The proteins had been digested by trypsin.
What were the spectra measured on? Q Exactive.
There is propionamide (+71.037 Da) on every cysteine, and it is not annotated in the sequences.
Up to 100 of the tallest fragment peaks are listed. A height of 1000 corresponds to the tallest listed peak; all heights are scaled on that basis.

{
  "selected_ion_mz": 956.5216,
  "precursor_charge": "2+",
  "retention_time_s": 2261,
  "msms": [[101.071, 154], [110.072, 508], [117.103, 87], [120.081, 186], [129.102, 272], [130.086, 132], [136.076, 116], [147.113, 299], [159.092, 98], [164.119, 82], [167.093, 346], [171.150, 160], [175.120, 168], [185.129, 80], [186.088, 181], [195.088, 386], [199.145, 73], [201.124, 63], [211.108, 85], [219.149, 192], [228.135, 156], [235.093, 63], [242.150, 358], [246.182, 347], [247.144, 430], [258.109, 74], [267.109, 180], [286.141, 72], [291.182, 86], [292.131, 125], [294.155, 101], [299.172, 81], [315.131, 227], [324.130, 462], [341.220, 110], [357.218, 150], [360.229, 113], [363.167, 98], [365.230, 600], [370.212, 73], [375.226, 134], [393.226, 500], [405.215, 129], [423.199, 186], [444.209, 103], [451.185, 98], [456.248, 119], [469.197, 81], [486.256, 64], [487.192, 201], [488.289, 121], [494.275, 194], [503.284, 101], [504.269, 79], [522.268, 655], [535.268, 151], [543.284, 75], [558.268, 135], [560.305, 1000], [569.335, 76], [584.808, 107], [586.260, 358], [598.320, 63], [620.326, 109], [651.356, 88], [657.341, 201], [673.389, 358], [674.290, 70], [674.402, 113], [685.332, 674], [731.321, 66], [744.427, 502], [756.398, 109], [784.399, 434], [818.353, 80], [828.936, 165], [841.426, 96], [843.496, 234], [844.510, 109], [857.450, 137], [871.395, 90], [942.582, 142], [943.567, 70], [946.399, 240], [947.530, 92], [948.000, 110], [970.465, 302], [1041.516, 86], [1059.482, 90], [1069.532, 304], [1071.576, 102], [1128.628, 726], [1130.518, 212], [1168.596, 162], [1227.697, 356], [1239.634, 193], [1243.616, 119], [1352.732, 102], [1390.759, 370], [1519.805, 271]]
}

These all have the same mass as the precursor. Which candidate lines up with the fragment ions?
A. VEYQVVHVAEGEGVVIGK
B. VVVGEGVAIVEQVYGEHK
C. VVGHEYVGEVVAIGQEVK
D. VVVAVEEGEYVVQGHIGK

C: VVGHEYVGEVVAIGQEVK. Counting the matched b and y ions gives 1 for A, 3 for B, 28 for C and 3 for D.

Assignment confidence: probable
Fragment annotation:
  560.305 y5
  1128.628 y11
  685.332 b6
  522.268 b5
  365.230 a4
  110.072 immonium H
  744.427 y7
  393.226 b4
  324.130 internal-GHE
  784.399 b7
  195.088 internal-GH
  1390.759 y13
  673.389 y6
  242.150 internal-AIG
  1227.697 y12
  246.182 y2
  167.093 internal-GH-CO
  1069.532 b10
  970.465 b9
  147.113 y1
  129.102 y1-H2O
  1519.805 y14
  843.496 y8
  315.131 internal-GQE
  487.192 internal-GHEY
  657.341 a6
  494.275 a5
  1239.634 b12
  423.199 internal-VGHE
  186.088 internal-GQ
  267.109 internal-HE
  828.936 y15 2+
  1168.596 b11
  171.150 a2
  101.071 immonium Q
  535.268 b10 2+
  357.218 y3-H2O
  857.450 y16 2+
  375.226 y3
  130.086 y1-NH3
  136.076 immonium Y
  948.000 precursor-NH3 2+
  341.220 internal-VAIG
  620.326 b12 2+
  584.808 b11 2+
  1352.732 b13
  294.155 internal-VGH
  503.284 y4
  841.426 b8
  299.172 internal-IGQ
  185.129 internal-AI
  543.284 y5-NH3
  258.109 internal-QE
  199.145 b2
  370.212 internal-AIGQ
  286.141 internal-VGE
  486.256 y4-NH3